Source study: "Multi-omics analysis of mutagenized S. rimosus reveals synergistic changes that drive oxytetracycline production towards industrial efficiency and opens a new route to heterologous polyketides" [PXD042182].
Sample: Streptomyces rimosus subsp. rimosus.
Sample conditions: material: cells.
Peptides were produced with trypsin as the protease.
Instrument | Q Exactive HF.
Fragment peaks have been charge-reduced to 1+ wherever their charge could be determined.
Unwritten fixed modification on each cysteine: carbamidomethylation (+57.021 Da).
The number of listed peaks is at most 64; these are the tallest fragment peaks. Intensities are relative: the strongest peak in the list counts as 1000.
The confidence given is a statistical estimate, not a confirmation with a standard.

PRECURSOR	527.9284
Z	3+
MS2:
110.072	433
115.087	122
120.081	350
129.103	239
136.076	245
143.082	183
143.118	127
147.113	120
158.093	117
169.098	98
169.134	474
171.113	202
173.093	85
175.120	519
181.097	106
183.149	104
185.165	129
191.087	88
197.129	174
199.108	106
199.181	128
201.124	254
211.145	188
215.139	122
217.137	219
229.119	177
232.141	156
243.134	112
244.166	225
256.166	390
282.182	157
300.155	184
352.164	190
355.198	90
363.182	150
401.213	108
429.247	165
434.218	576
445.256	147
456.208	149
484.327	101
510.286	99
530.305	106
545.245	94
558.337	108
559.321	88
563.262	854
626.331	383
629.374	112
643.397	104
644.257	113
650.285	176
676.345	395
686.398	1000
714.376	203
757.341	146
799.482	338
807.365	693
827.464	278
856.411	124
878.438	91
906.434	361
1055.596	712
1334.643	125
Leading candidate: VDHPATADVLEAMGR
Confidence: very high
Modified residues: none
Chemical formula: C66H108N20O23S
Calculated monoisotopic mass: 1580.7617 Da
Precursor mass error: +1.1 ppm
Intensity explained: 32%
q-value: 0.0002
Protein match: Uncharacterized protein (SRIMR7_31620, A0ABY3ZAB8)
Location: 458-472
Observed mass: 1580.763 Da
Residues the ladder does not order: V1-H3, P4-D8
Assignments: 175.12 y1, 232.14 y2, 363.18 y3, 434.22 y4, 563.26 y5, 676.35 y6, 352.16 b3, 807.37 b8, 906.43 b9, 158.09 y1-17, 878.44 a9, 456.21 internal PATAD, 110.07 immonium H